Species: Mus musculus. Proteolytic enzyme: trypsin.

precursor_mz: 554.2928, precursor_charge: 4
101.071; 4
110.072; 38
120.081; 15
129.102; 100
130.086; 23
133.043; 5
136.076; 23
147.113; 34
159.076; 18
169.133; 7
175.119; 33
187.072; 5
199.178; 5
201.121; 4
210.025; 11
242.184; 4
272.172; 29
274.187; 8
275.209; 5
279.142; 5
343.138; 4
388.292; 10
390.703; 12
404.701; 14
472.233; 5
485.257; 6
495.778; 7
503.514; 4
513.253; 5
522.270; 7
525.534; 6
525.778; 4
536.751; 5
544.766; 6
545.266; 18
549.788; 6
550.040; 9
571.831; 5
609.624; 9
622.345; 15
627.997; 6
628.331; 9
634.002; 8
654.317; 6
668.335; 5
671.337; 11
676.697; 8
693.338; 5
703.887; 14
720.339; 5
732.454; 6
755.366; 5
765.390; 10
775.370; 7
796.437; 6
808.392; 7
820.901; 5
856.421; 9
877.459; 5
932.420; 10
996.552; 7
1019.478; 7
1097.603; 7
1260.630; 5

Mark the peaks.
110.072 is Imm-H, 129.102 is y(1)-H2O, 130.086 is y(1)-NH3, 136.076 is Imm-Y, 147.113 is y(1), 159.076 is a(2), 187.072 is b(2), 275.209 is y(2), 388.292 is y(3), 404.701 is b(7)++, 525.534 is y(18)++++, 536.751 is b(9)++, 549.788 is prec-H2O++++, 550.040 is prec-NH3++++, 571.831 is y(10)++, 609.624 is b(16)+++, 622.345 is y(11)++, 634.002 is y(16)+++, 654.317 is b(6)-NH3, 671.337 is b(6), 676.697 is y(17)+++, 703.887 is y(12)++, 808.392 is b(7), 856.421 is b(15)++, 877.459 is y(15)-NH3++

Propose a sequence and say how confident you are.
* DAKENLHYTTVADRPDIKK (0.99)